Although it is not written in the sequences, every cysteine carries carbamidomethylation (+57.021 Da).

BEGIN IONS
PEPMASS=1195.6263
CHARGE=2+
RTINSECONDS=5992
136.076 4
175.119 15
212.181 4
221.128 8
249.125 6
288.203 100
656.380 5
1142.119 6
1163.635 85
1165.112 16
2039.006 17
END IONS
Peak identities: 136.08 -> imm(Y), 175.12 -> y1, 221.13 -> a2, 249.13 -> b2, 288.20 -> y2, 656.38 -> y5
Peptide: TFVTYTVYVSM[Oxidation]IALERPDLR
Estimated confidence: about even, 60%
Neutral mass: 2389.238 Da

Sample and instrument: Material from Homo sapiens was analysed. Experimental condition: strain: HCT116; material: cells; genotype: PSMD6-EGFP-3xFLAG knock-in (homozygous); treatment: formaldehyde cross-linking 0.2%; extract: anti-FLAG pull-down, FLAG peptide elution. Protein digestion was performed with trypsin. The fragmentation method was HCD, and the measurements were made on Q Exactive.